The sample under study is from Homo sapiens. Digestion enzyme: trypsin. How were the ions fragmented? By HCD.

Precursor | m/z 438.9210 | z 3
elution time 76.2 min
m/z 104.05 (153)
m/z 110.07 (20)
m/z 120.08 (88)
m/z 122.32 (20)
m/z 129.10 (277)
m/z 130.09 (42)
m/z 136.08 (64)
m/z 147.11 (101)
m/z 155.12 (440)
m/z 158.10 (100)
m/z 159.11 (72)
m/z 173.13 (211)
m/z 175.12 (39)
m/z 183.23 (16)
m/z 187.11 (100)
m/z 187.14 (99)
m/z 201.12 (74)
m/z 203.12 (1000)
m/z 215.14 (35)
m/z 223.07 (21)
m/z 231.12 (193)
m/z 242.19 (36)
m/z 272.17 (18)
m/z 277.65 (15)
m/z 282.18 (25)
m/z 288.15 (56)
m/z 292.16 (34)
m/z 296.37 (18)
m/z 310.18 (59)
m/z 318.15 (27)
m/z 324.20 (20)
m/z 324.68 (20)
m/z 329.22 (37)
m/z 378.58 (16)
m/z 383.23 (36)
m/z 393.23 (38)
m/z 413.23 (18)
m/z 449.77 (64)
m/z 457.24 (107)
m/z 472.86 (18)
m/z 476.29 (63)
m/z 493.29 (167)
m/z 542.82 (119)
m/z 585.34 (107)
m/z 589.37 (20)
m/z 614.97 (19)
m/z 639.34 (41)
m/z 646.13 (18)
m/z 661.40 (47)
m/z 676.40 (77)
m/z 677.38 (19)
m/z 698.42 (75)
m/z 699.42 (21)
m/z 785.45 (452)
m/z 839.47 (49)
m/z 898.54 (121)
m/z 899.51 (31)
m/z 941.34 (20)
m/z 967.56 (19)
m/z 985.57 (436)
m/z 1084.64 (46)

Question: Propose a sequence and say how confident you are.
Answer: VMVSISLKFYK (confidence 0.99)

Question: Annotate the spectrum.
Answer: y(1) +K 147.11, y(2) +Y 310.18, y(3) +F 457.24, y(4) +K 585.34, y(5) +L 698.42, y(6) +S 785.45, y(6)(2+) 393.23, y(7) +I 898.54, y(7)(2+) 449.77, y(8) +S 985.57, y(8)(2+) 493.29, y(9) +V 1084.64, y(9)(2+) 542.82, b(2) +VM 231.12, y(1)-18 129.10, y(1)-17 130.09, y(2)-18 292.16, y(8)-18 967.56, a(2) 203.12, int VS-28 159.11, int SI-28 173.13, int VS 187.11, int SI 201.12, int LK 242.19, int SIS 288.15, int MVS 318.15, int SLK 329.22, imm M 104.05, imm F 120.08, imm Y 136.08

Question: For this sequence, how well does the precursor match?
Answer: Theoretical m/z = 438.9212, thus error = -0.4 ppm.

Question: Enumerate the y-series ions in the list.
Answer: y1, y2, y3, y4, y5, y6, y7, y8 and y9.

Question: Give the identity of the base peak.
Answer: At m/z 203.12 the ion is a(2), which denotes the first 2 residues (VM), charge 1+, minus CO.

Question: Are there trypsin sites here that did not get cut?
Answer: 1 found, after K8.